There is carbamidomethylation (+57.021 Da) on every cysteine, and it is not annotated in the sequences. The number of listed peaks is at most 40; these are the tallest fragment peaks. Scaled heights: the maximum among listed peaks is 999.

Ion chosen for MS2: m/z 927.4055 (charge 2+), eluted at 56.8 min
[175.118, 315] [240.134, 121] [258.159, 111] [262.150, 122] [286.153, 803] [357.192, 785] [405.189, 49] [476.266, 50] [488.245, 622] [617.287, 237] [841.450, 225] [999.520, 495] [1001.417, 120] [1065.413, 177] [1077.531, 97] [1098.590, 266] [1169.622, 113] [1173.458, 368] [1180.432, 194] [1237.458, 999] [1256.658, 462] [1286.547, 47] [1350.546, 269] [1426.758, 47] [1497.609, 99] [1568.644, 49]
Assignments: 175.118: y1 +R | 262.150: y2 +S | 488.245: y4 +PE | 617.287: y5 +E | 1065.413: y9 | 1180.432: y10 +D | 1237.458: y11 +G | 1350.546: y12 +L | 1497.609: y13 +F | 1568.644: y14 +A | 286.153: b2 +VW | 357.192: b3 +A | 1001.417: y9-CH4SO | 1173.458: y11-CH4SO | 1286.547: y12-CH4SO | 258.159: a2 | 405.189: int. WAF
Likeliest peptide: VWAFLGDGEM(ox)DEPESR
Estimated confidence: firm
Modified residues: oxidation on M10; Formula: C80H116N20O29S; Calculated monoisotopic mass: 1852.7938 Da; Bond coverage: 10 of 15; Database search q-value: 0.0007; Observed mass: 1852.796 Da; Residues whose order the peaks leave open: V1-W2, G8-D11, P13-E14

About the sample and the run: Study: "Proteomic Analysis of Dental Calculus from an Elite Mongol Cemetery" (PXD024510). Experimental condition: organism: Homo sapiens; material: dental calculus (archaeological); extract: SP3 protein extraction, trypsin digest. Digestion enzyme: trypsin. These spectra were measured on Q Exactive.